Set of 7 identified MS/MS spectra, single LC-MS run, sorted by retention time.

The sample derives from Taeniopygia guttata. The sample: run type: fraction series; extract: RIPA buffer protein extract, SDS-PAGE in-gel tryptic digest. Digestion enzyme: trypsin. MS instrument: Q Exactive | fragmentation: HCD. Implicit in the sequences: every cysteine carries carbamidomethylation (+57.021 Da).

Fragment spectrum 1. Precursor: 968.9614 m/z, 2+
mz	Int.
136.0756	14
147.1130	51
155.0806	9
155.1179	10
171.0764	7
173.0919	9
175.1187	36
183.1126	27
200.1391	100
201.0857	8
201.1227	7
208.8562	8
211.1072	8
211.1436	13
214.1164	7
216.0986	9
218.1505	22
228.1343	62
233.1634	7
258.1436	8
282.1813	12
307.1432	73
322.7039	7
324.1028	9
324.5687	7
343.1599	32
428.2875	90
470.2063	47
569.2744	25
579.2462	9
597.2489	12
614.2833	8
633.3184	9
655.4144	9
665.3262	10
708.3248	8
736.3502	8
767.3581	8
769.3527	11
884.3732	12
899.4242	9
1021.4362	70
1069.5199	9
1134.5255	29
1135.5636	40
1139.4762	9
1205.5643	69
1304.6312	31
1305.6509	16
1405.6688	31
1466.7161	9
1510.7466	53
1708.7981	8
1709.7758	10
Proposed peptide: NLDSTTVAIHDAEVYCK selected as M+1 [0.99]
Identified fragments: y1 = 147.1130, y2 = 307.1432, y3 = 470.2063, y4 = 569.2744, y6 = 769.3527, y7 = 884.3732, y8 = 1021.4362, y9 = 1134.5255, y10 = 1205.5643, y11 = 1304.6312, y12 = 1405.6688, y15 = 1708.7981, b2 = 228.1343, b3 = 343.1599, b14 = 1466.7161, b2-NH3 = 211.1072, b6-H2O = 614.2833, a2 = 200.1391, internal AE-CO = 173.0919, internal TV-H2O = 183.1126, internal AE = 201.0857, internal TV = 201.1227, internal YC = 324.1028, Y immonium = 136.0756

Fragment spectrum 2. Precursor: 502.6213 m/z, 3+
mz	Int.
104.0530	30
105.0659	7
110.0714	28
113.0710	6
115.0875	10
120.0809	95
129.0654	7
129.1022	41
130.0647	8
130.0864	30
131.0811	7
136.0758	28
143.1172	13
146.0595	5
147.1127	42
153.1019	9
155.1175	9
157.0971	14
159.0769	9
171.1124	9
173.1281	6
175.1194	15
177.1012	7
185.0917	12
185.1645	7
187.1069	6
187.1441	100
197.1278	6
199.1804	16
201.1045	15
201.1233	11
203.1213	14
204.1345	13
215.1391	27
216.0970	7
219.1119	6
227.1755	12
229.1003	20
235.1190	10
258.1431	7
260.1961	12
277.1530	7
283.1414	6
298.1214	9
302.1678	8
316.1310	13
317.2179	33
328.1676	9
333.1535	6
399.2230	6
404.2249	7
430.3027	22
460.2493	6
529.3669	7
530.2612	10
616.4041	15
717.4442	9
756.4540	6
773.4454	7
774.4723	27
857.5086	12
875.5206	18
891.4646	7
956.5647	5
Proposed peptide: TLSPMVTGTSVLGLK selected as M+2 [0.99]
Identified fragments: y1 = 147.1127, y2 = 260.1961, y3 = 317.2179, y4 = 430.3027, y5 = 529.3669, y6 = 616.4041, y7 = 717.4442, y8 = 774.4723, y9 = 875.5206, b2 = 215.1391, b3 = 302.1678, b4 = 399.2230, b5 = 530.2612, y1-H2O = 129.1022, y1-NH3 = 130.0864, y8-H2O = 756.4540, y9-H2O = 857.5086, y10-H2O = 956.5647, b2-H2O = 197.1278, a2 = 187.1441, internal TG-CO = 131.0811, internal LG-CO = 143.1172, internal SP-CO = 157.0971, internal TG = 159.0769, internal LG = 171.1124, internal LS-CO = 173.1281, internal SP = 185.0917, internal SV = 187.1069, internal PM-CO = 201.1045, internal LS = 201.1233, internal PM = 229.1003, internal VTG = 258.1431, internal SPM-H2O = 298.1214, internal SPM = 316.1310, internal PMV = 328.1676, M immonium = 104.0530

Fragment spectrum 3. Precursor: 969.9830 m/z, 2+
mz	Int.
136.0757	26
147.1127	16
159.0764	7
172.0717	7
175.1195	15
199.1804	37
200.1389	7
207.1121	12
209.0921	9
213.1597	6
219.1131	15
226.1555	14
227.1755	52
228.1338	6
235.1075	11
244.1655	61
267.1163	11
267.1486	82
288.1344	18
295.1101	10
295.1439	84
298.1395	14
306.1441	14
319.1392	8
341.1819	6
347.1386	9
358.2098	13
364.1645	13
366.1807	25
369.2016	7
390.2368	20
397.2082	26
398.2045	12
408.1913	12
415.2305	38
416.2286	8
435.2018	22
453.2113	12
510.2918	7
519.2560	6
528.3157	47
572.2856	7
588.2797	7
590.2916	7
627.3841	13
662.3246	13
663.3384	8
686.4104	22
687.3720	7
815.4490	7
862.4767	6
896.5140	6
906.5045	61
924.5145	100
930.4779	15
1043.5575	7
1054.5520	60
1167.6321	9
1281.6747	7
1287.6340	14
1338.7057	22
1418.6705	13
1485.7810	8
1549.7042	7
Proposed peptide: ILYMMDEIN[Deamidated]EPDLTLK [0.99]
Identified fragments: y1 = 147.1127, y6 = 686.4104, y7 = 815.4490, y8 = 930.4779, y9 = 1043.5575, y11 = 1287.6340, y12 = 1418.6705, y13 = 1549.7042, b2 = 227.1755, b3 = 390.2368, a2 = 199.1804, Y immonium = 136.0757

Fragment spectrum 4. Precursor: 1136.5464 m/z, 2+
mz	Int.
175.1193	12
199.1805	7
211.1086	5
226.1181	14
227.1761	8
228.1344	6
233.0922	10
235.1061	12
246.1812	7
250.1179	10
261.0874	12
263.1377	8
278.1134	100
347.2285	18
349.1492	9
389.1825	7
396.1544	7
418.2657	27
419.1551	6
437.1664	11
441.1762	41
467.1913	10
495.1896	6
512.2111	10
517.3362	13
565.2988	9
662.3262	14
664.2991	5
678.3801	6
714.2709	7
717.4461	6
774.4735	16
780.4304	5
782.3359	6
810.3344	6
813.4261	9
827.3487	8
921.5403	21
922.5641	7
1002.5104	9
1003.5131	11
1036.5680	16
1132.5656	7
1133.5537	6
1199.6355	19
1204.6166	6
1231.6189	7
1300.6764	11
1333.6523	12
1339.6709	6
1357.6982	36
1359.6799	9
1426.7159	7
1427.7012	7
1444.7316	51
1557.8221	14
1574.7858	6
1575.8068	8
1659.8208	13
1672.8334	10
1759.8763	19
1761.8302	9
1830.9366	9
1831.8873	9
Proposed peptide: YNYASDLSGTYDFGSLVATVK selected as M+1 [0.99]
Identified fragments: y2 = 246.1812, y3 = 347.2285, y4 = 418.2657, y5 = 517.3362, y7 = 717.4461, y8 = 774.4735, y9 = 921.5403, y10 = 1036.5680, y11 = 1199.6355, y12 = 1300.6764, y13 = 1357.6982, y14 = 1444.7316, y15 = 1557.8221, y16 = 1672.8334, y17 = 1759.8763, b2 = 278.1134, b3 = 441.1762, b4 = 512.2111, b6 = 714.2709, b7 = 827.3487, y14-H2O = 1426.7159, y14-NH3 = 1427.7012, b2-NH3 = 261.0874, b4-NH3 = 495.1896, b7-NH3 = 810.3344, a2 = 250.1179, internal YA = 235.1061, internal NYA = 349.1492, internal YASD = 437.1664

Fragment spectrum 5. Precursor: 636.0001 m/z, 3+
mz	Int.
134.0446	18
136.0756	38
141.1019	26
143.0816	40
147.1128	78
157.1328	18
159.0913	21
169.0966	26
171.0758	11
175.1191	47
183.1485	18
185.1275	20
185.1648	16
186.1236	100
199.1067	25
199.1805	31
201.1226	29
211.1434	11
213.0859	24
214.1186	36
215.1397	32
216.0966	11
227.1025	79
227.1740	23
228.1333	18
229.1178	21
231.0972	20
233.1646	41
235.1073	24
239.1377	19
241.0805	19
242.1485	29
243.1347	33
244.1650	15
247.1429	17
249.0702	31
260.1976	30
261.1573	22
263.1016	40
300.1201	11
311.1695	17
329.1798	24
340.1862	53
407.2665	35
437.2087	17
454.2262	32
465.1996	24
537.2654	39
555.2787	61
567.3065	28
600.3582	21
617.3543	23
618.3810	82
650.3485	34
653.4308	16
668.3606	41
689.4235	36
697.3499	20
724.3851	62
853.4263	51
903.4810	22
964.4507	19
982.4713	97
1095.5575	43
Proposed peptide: AAPEINTLIEESTEFIK selected as M+1 [0.99]
Identified fragments: y1 = 147.1128, y2 = 260.1976, y3 = 407.2665, y6 = 724.3851, y7 = 853.4263, y8 = 982.4713, y9 = 1095.5575, b2 = 143.0816, b7 = 697.3499, y8-H2O = 964.4507, internal INT-H2O = 311.1695, internal INT = 329.1798, internal PEI = 340.1862, internal PEIN = 454.2262, internal STEF = 465.1996, internal PEINT = 555.2787, internal PEINTL = 668.3606

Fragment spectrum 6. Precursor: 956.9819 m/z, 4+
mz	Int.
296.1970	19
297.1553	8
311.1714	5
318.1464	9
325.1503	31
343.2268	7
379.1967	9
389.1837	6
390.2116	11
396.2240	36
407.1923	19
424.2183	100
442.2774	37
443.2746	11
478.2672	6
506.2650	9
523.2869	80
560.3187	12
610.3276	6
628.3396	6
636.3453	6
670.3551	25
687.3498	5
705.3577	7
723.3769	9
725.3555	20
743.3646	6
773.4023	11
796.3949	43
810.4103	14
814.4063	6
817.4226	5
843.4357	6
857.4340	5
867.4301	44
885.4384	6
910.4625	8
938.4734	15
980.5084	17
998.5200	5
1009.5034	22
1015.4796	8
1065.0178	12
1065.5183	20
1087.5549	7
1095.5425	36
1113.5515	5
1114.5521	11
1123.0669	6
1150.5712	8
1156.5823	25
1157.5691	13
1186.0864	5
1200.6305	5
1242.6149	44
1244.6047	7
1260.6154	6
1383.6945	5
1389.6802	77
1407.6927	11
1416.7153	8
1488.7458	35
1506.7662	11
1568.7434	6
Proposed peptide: CPHPLVFNPDNPLHLDYVVAAANLFAQSYGIAGSR selected as M+1 [0.85]
Identified fragments: y4 = 390.2116, y6 = 560.3187, y7 = 723.3769, y8 = 810.4103, y9 = 938.4734, y10 = 1009.5034, y11 = 1156.5823, y13 = 1383.6945, b17++ = 1015.4796, b18++ = 1065.0178, b19++ = 1114.5521, b19+++ = 743.3646, b22+++ = 814.4063, y7-H2O = 705.3577, b15-H2O++ = 867.4301, b18++ 13C = 1065.5183

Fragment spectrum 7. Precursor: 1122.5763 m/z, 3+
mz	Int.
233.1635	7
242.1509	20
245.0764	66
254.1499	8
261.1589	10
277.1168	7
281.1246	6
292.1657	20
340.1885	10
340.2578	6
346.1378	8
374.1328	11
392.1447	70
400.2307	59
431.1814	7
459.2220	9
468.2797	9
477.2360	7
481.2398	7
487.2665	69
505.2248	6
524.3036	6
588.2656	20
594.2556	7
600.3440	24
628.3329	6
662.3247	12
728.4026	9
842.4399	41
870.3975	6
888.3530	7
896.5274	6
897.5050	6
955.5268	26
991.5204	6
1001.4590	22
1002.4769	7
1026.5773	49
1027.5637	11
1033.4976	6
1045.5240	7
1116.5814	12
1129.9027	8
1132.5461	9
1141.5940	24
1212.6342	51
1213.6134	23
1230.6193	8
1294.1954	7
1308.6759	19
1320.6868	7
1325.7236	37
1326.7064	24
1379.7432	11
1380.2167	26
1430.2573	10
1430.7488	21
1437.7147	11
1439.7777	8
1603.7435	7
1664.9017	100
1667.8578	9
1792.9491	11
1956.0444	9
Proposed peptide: EDFLTGDQLLFEYKPEIIADALNQLSPQR selected as M+2 [0.95]
Identified fragments: y3 = 400.2307, y4 = 487.2665, y5 = 600.3440, y6 = 728.4026, y7 = 842.4399, y8 = 955.5268, y9 = 1026.5773, y10 = 1141.5940, y11 = 1212.6342, y12 = 1325.7236, y15 = 1664.9017, y17 = 1956.0444, y19++ = 1116.5814, y24++ = 1379.7432, y25++ = 1430.2573, b2 = 245.0764, b3 = 392.1447, b4 = 505.2248, b10 = 1132.5461, y5-NH3++ = 292.1657, y12-NH3 = 1308.6759, b3-H2O = 374.1328, b5-H2O = 588.2656, b9-H2O = 1001.4590, a4 = 477.2360, internal FL-CO = 233.1635, internal QL = 242.1509, internal FL = 261.1589, internal FE = 277.1168, internal PEI = 340.1885, internal KPEI = 468.2797, internal PEIIA = 524.3036, y25++ 13C = 1430.7488